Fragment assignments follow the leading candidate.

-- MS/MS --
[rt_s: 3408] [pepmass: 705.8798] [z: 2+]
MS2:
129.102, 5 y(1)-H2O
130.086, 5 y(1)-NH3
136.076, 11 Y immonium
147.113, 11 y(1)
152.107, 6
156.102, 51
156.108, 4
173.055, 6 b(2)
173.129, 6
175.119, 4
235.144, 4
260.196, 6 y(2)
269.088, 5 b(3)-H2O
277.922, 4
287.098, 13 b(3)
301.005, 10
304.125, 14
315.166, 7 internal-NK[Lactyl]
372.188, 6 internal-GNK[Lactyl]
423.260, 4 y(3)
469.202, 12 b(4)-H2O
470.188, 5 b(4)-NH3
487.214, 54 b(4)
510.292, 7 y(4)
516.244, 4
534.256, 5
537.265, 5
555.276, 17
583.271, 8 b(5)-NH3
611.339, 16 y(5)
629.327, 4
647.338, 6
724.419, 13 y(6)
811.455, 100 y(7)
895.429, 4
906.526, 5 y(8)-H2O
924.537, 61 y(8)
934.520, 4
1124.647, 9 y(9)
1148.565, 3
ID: DGNK[Lactyl]ISITSYIK - fairly high
Mods: lactylation on K4
Calculated mass: 1409.7402 Da
Explained intensity: 70%
Measured neutral mass: 1409.745 Da
Order not shown by the fragments: D1-G2

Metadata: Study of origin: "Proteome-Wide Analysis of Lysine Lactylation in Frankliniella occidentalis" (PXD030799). In terms of species, the sample is from Frankliniella sp. BIOUG14947-G11. Whole thrips ground in liquid nitrogen, urea lysis, TCA precipitation, trypsin digestion, anti-L-lactyllysine antibody immunoaffinity enrichment; nanoLC reversed-phase C18, 60 min gradient, Orbitrap data-dependent MS/MS (HCD). Recorded for this sample: material: whole insect; extract: anti-lactyllysine immunoaffinity enrichment. Peptides were produced with trypsin as the protease. Acquired on Q Exactive HF with HCD.